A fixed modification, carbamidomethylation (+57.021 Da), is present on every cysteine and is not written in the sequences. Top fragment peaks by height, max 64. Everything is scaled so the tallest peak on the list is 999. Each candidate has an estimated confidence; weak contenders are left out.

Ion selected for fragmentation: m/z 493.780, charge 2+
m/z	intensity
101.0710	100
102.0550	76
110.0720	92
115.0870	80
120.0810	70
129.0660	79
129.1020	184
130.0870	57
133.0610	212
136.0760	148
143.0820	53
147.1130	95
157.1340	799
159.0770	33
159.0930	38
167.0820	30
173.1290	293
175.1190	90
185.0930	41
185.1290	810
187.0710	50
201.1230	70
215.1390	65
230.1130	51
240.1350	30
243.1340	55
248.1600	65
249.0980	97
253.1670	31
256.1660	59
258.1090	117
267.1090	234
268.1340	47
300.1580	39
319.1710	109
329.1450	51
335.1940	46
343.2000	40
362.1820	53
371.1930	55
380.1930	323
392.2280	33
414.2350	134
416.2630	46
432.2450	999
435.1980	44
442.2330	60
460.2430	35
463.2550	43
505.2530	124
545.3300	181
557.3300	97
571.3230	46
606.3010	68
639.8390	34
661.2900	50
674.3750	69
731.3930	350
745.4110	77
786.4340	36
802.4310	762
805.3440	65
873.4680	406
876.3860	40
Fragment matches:
147.1130,y1
248.1600,y2
335.1940,y3
432.2450,y4
545.3300,y5
674.3750,y6
731.3930,y7
802.4310,y8
873.4680,y9
185.1290,b2
256.1660,b3
442.2330,b5
129.1020,y1-H2O
130.0870,y1-NH3
414.2350,y4-H2O
157.1340,a2
101.0710,AG-CO internal
115.0870,AA-CO internal
129.0660,AG internal
143.0820,AA internal
159.0770,GE-CO internal
167.0820,PS-H2O internal
185.0930,PS internal
187.0710,GE internal
215.1390,EI-CO internal
243.1340,EI internal
258.1090,AGE internal
300.1580,GEI internal
329.1450,AAGE internal
371.1930,AGEI internal
102.0550,E immonium
Rank 1: IAAGEIPSTK, 99%
PTMs: none
Molecular formula: C43H75N11O15
Monoisotopic mass: 985.5444 Da
Intensity explained: 68%
Organism: Burkholderia thailandensis
Residues the ladder does not order: none

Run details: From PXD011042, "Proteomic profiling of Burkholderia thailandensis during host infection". Species in the dataset: Homo sapiens and Burkholderia thailandensis. Conditions of this sample: extract: total lysate (input); fraction: gel band 10. Proteins were digested with trypsin. The mass spectrometer used for acquisition was Q Exactive.